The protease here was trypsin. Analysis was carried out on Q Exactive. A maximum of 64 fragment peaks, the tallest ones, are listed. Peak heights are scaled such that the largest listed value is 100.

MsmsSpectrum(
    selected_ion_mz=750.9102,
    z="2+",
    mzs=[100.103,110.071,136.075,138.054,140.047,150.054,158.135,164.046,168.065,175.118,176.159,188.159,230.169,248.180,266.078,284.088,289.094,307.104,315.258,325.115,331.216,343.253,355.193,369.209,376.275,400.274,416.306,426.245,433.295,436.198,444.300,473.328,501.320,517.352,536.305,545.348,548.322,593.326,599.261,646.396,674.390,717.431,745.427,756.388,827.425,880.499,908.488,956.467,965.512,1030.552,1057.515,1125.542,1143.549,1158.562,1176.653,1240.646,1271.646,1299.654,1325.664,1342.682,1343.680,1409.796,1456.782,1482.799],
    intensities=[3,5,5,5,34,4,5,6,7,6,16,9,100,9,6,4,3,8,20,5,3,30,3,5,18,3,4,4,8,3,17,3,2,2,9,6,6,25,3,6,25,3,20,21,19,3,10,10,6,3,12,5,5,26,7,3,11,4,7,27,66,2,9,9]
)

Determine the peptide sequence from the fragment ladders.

The 2+ precursor ion, m/z 750.9102, has neutral mass 1499.806 Da.

The y series is read from the C-terminus and starts from water plus a proton (19.018):
y1 376.275: +357.257 = K(+229.16)
y2 536.305: +160.030 = C(+57.02)
y3 593.326: +57.021 = G
y4 756.388: +163.062 = Y
y5 827.425: +71.037 = A
y6 956.467: +129.042 = E
y7 1057.515: +101.048 = T
y8 1158.562: +101.047 = T
The last y ion falls 342.25 short of MH+, which corresponds to L/I with the terminal +229.16

b-ion ladder, read starting at the N-terminus, from a single proton (1.007):
b1 343.253: +342.246 = L/I with the terminal +229.16
b2 444.300: +101.047 = T
b3 545.348: +101.048 = T
b4 674.390: +129.042 = E
b5 745.427: +71.037 = A
b6 908.488: +163.061 = Y
b7 965.512: +57.024 = G
b8 1125.542: +160.030 = C(+57.02)
From the end of the b ladder to the whole peptide (MH+, less water): 357.26 = K(+229.16)

Record: peptide [TMT6plex]-LTTEAYGC[Carbamidomethyl]K[TMT6plex], matched; mass 1499.806 Da, calculated. Caveat: nothing in these steps tells L from I.

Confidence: firm, 99%
Labelled peaks: 136.075 (Imm-Y), 230.169 (cleaved tag), 315.258 (a1), 343.253 (b1), 376.275 (y1), 416.306 (a2), 444.300 (b2), 517.352 (a3), 536.305 (y2), 545.348 (b3), 593.326 (y3), 646.396 (a4), 674.390 (b4), 717.431 (a5), 745.427 (b5), 756.388 (y4), 827.425 (y5), 880.499 (a6), 908.488 (b6), 956.467 (y6), 965.512 (b7), 1057.515 (y7), 1125.542 (b8), 1158.562 (y8)